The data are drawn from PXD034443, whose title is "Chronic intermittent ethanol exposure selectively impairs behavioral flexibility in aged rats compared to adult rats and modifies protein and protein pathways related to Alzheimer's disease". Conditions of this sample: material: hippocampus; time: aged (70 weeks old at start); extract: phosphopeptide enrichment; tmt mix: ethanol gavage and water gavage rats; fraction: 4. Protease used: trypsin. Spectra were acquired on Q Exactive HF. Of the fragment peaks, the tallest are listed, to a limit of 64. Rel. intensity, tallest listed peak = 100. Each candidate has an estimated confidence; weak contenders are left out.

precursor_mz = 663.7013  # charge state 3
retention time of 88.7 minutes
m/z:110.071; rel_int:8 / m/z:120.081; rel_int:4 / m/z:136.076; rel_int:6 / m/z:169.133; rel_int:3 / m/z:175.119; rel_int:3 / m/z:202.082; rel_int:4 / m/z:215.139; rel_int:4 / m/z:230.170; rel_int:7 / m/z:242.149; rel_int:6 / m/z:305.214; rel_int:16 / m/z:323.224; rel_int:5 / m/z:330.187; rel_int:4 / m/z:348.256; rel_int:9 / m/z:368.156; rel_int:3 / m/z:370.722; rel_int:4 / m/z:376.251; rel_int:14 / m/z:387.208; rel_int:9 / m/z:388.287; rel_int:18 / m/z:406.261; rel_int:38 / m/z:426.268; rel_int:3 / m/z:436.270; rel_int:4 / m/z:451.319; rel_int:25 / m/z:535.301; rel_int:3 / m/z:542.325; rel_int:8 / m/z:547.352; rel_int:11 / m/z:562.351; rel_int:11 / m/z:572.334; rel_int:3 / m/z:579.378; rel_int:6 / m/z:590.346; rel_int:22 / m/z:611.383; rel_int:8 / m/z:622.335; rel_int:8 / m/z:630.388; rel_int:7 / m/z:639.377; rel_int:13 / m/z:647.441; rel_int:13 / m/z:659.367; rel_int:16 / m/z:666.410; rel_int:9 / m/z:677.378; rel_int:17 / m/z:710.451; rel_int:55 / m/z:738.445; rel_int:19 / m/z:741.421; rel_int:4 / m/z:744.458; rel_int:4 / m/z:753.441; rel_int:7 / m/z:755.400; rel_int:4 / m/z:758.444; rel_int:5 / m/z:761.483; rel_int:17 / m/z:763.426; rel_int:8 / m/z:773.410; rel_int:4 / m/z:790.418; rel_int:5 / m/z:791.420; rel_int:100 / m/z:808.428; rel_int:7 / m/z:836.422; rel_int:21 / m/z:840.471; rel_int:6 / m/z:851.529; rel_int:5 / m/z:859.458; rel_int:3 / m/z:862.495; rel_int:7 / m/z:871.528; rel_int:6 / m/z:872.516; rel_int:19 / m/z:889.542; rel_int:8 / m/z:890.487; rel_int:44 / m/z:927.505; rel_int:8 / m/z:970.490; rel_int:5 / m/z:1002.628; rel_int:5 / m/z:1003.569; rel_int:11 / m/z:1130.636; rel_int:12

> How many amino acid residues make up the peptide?
It has 13 residues.

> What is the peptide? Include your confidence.
(tmtpro)-APS(ph)PVLLSSSSQK(tmtpro)
Estimated confidence: 99%

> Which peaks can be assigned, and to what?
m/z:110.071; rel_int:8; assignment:unassigned / m/z:120.081; rel_int:4; assignment:unassigned / m/z:136.076; rel_int:6; assignment:unassigned / m/z:169.133; rel_int:3; assignment:unassigned / m/z:175.119; rel_int:3; assignment:unassigned / m/z:202.082; rel_int:4; assignment:unassigned / m/z:215.139; rel_int:4; assignment:unassigned / m/z:230.170; rel_int:7; assignment:unassigned / m/z:242.149; rel_int:6; assignment:unassigned / m/z:305.214; rel_int:16; assignment:cleaved tag / m/z:323.224; rel_int:5; assignment:unassigned / m/z:330.187; rel_int:4; assignment:unassigned / m/z:348.256; rel_int:9; assignment:a1 / m/z:368.156; rel_int:3; assignment:unassigned / m/z:370.722; rel_int:4; assignment:unassigned / m/z:376.251; rel_int:14; assignment:b1 / m/z:387.208; rel_int:9; assignment:unassigned / m/z:388.287; rel_int:18; assignment:unassigned / m/z:406.261; rel_int:38; assignment:unassigned / m/z:426.268; rel_int:3; assignment:unassigned / m/z:436.270; rel_int:4; assignment:unassigned / m/z:451.319; rel_int:25; assignment:y1 / m/z:535.301; rel_int:3; assignment:unassigned / m/z:542.325; rel_int:8; assignment:b3-H3PO4 / m/z:547.352; rel_int:11; assignment:unassigned / m/z:562.351; rel_int:11; assignment:y2-NH3 / m/z:572.334; rel_int:3; assignment:unassigned / m/z:579.378; rel_int:6; assignment:y2 / m/z:590.346; rel_int:22; assignment:unassigned / m/z:611.383; rel_int:8; assignment:unassigned / m/z:622.335; rel_int:8; assignment:unassigned / m/z:630.388; rel_int:7; assignment:unassigned / m/z:639.377; rel_int:13; assignment:b4-H3PO4 / m/z:647.441; rel_int:13; assignment:unassigned / m/z:659.367; rel_int:16; assignment:unassigned / m/z:666.410; rel_int:9; assignment:y3 / m/z:677.378; rel_int:17; assignment:unassigned / m/z:710.451; rel_int:55; assignment:unassigned / m/z:738.445; rel_int:19; assignment:b5-H3PO4 / m/z:741.421; rel_int:4; assignment:unassigned / m/z:744.458; rel_int:4; assignment:unassigned / m/z:753.441; rel_int:7; assignment:y4 / m/z:755.400; rel_int:4; assignment:unassigned / m/z:758.444; rel_int:5; assignment:y12-H3PO4^2 / m/z:761.483; rel_int:17; assignment:unassigned / m/z:763.426; rel_int:8; assignment:unassigned / m/z:773.410; rel_int:4; assignment:unassigned / m/z:790.418; rel_int:5; assignment:unassigned / m/z:791.420; rel_int:100; assignment:unassigned / m/z:808.428; rel_int:7; assignment:a5 / m/z:836.422; rel_int:21; assignment:b5 / m/z:840.471; rel_int:6; assignment:y5 / m/z:851.529; rel_int:5; assignment:b6-H3PO4 / m/z:859.458; rel_int:3; assignment:unassigned / m/z:862.495; rel_int:7; assignment:unassigned / m/z:871.528; rel_int:6; assignment:unassigned / m/z:872.516; rel_int:19; assignment:unassigned / m/z:889.542; rel_int:8; assignment:unassigned / m/z:890.487; rel_int:44; assignment:unassigned / m/z:927.505; rel_int:8; assignment:y6 / m/z:970.490; rel_int:5; assignment:unassigned / m/z:1002.628; rel_int:5; assignment:unassigned / m/z:1003.569; rel_int:11; assignment:unassigned / m/z:1130.636; rel_int:12; assignment:unassigned

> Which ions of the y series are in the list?
y1, y2, y3, y4, y5 and y6.

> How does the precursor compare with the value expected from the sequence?
Using the theoretical m/z of 663.7020, one obtains an error of -1.0 ppm.

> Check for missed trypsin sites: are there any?
None were missed.

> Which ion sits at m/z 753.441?
Assignment for m/z 753.441: y4, i.e. the last 4 residues (SSQK), charge 1+.